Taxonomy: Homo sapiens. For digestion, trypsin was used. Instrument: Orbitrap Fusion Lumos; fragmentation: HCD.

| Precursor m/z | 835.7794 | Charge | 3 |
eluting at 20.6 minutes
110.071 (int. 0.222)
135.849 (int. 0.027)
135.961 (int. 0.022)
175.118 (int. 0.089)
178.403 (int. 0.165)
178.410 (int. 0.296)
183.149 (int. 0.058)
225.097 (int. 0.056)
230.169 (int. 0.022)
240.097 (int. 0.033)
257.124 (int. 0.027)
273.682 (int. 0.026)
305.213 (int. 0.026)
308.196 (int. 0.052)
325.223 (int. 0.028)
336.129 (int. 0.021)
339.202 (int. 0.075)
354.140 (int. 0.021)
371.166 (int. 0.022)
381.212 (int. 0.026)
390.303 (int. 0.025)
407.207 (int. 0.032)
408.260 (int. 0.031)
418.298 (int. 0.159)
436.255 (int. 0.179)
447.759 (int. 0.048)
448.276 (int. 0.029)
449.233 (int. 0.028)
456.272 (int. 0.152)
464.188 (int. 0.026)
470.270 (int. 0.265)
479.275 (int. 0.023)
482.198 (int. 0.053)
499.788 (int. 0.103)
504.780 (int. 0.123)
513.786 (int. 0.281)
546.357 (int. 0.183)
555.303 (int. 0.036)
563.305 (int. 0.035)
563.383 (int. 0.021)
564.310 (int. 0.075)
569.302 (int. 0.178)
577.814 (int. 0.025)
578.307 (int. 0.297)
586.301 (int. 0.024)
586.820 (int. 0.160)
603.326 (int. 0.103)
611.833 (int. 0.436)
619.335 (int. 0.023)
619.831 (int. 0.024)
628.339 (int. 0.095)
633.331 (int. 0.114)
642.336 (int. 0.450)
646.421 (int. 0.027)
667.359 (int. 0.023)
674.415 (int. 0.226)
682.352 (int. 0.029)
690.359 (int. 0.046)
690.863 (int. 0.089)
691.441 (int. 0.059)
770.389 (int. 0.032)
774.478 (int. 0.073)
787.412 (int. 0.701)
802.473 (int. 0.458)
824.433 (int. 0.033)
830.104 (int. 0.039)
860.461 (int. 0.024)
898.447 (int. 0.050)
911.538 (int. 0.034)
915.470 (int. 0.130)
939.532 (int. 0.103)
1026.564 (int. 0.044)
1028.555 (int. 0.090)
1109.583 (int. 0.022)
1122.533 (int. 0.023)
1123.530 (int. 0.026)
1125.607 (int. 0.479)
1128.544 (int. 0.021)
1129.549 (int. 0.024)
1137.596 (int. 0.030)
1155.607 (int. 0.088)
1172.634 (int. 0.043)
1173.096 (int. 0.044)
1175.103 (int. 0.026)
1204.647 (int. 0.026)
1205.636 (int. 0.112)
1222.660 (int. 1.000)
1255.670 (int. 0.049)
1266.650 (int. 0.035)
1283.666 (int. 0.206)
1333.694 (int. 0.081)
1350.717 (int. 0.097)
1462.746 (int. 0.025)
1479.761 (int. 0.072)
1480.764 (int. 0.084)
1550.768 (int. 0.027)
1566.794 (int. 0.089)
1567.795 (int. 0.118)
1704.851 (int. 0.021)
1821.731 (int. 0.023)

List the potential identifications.
[+304.2071]-LQQQHSEQPPLQPSPVMTR
ID confidence: very high

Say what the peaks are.
175.12 (y1) | 407.21 (y3) | 603.33 (y5) | 690.36 (y6) | 787.41 (y7) | 915.47 (y8) | 1028.56 (y9) | 1125.61 (y10) | 563.31 (y10^2) | 1222.66 (y11) | 611.83 (y11^2) | 1350.72 (y12) | 1479.76 (y13) | 1566.79 (y14) | 418.30 (b1) | 546.36 (b2) | 674.42 (b3) | 802.47 (b4) | 939.53 (b5) | 470.27 (b5^2) | 1026.56 (b6) | 513.79 (b6^2) | 1155.61 (b7) | 578.31 (b7^2) | 1283.67 (b8) | 642.34 (b8^2) | 690.86 (b9^2) | 586.30 (y5-17) | 770.39 (y7-17) | 898.45 (y8-17) | 449.23 (y8-18^2) | 1204.65 (y11-18) | 1205.64 (y11-17) | 1333.69 (y12-17) | 1462.75 (y13-17) | 504.78 (b6-18^2) | 1137.60 (b7-18) | 569.30 (b7-18^2) | 633.33 (b8-18^2) | 682.35 (b9-17^2) | 390.30 (a1) | 646.42 (a3) | 774.48 (a4) | 911.54 (a5) | 1255.67 (a8) | 830.10 (prec-17^3) | 225.10 (internal HS) | 257.12 (internal QQ) | 308.20 (internal PPL) | 336.13 (internal HSE-18) | 339.20 (internal PLQ) | 354.14 (internal HSE) | 381.21 (internal PSPV) | 436.26 (internal QPPL) | 482.20 (internal QHSE) | 110.07 (immonium H) | 305.21 (cleaved tag) | 1480.76 (y13 13C) | 1567.80 (y14 13C)